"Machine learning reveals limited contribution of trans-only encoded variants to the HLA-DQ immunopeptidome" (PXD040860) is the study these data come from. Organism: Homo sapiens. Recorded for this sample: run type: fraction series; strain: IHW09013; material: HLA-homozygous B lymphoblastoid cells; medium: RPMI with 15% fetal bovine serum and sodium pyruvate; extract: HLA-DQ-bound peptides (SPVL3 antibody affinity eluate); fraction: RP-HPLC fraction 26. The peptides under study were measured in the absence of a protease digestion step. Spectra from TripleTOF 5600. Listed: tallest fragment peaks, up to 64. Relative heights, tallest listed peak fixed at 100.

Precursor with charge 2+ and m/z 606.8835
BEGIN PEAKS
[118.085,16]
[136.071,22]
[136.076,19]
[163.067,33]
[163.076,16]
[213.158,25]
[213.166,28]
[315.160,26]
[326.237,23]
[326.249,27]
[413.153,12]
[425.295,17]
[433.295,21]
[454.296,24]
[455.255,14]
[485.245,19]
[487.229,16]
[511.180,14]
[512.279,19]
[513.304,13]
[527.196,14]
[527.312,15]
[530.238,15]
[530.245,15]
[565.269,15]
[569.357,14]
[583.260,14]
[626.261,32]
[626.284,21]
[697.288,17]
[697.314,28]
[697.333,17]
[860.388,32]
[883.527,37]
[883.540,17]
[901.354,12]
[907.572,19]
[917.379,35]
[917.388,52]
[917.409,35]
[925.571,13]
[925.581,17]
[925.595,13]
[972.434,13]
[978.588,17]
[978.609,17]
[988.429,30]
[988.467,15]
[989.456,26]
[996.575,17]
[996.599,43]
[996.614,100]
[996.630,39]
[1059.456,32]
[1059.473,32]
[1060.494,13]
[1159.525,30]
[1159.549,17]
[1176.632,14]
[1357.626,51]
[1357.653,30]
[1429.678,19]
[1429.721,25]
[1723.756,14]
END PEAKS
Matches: {"LVLLGSVVSGAVV": "highly likely, 90%"}
Chemical formula: C56H101N13O16; Precursor mass error: +2.9 ppm; Share of listed intensity explained: 15%; Backbone bonds with an ion: 5 of 12; From protein: HLA class I histocompatibility antigen, alpha chain E (HLA-E, P13747); Residues: 312-324; Taxon: Homo sapiens; Order not shown by the fragments: L1-V2, L4-G10
Interpreted peaks: 118.085 (y1); 213.158 (b2); 326.249 (b3); 925.571 (b10); 996.614 (b11); 513.304 (y6-H2O); 907.572 (b10-H2O); 978.588 (b11-H2O)
Another precursor seems to contribute: NPDEAVAYGAAVQAAILSG/3 at m/z 606.31, with 626.284 (b6); 697.314 (b7); 860.388 (b8); 917.409 (b9); 988.429 (b10); 1059.473 (b11); 1357.626 (b14)